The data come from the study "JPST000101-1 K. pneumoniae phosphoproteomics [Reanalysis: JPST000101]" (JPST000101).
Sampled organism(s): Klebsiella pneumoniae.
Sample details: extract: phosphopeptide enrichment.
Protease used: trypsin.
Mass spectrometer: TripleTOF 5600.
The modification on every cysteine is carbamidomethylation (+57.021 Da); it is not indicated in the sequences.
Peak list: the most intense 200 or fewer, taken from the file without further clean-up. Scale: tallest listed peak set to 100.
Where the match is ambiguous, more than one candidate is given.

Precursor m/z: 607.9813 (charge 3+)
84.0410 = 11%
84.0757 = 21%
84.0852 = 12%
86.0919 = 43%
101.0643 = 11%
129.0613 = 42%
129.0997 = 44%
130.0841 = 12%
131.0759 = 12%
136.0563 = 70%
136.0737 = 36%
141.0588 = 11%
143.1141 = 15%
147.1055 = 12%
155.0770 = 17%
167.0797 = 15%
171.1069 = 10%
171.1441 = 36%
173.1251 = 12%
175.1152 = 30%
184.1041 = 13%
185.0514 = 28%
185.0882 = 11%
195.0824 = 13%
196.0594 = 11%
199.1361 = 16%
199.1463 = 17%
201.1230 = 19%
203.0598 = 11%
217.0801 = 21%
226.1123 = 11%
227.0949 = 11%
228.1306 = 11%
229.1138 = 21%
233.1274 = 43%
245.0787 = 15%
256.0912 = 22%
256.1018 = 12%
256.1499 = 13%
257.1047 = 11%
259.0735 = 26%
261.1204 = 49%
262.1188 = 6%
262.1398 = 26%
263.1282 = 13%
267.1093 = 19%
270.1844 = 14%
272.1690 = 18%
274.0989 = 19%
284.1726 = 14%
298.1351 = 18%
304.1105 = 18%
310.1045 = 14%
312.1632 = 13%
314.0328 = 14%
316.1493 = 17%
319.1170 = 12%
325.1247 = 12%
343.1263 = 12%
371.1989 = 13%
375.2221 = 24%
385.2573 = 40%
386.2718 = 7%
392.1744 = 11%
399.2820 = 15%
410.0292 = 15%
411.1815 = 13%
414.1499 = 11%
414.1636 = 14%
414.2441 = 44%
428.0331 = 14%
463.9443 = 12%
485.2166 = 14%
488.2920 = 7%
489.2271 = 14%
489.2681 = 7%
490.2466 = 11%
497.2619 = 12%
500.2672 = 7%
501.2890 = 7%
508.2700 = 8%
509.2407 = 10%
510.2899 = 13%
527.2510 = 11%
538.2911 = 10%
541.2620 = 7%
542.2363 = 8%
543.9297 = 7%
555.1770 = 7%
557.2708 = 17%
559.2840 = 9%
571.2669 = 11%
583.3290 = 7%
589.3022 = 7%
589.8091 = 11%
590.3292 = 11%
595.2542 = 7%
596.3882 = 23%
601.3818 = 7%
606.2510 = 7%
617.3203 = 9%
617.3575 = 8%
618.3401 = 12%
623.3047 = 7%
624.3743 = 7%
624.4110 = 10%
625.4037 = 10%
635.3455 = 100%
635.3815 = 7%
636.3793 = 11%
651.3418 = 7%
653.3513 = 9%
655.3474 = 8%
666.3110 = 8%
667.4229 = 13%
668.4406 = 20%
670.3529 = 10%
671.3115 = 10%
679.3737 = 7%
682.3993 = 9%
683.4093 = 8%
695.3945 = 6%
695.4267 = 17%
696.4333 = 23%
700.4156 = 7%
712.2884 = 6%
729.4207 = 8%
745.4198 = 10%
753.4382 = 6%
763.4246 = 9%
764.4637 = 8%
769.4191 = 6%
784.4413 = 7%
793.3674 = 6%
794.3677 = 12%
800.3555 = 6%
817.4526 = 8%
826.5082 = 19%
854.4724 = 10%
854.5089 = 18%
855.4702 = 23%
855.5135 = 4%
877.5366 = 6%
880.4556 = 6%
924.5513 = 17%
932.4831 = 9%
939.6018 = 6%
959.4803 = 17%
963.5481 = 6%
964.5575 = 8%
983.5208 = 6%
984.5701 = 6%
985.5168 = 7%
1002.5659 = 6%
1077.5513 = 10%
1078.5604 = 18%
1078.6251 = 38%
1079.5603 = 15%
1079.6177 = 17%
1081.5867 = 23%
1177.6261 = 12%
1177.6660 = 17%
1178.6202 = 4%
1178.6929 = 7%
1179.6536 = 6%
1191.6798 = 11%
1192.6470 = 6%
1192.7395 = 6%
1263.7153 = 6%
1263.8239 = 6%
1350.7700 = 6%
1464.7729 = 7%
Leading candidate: AGAGTDSAIDSLKPYLDK (90%)
Modified residues: none
Chemical formula: C79H128N20O29
Calculated mass: 1820.9156 Da
Error: +3.5 ppm
Backbone bonds with an ion: 9 of 17
Annotated peaks:
y1-NH3: 130.0841
imm Y: 136.0737
y2: 262.1398
y3: 375.2221
y4: 538.2911
y5-H2O: 617.3203
y5: 635.3455
y6-H2O: 745.4198
y6: 763.4246
y8: 963.5481
y9: 1078.5604
y9 iso1: 1079.5603
y10: 1191.6798
y13: 1464.7729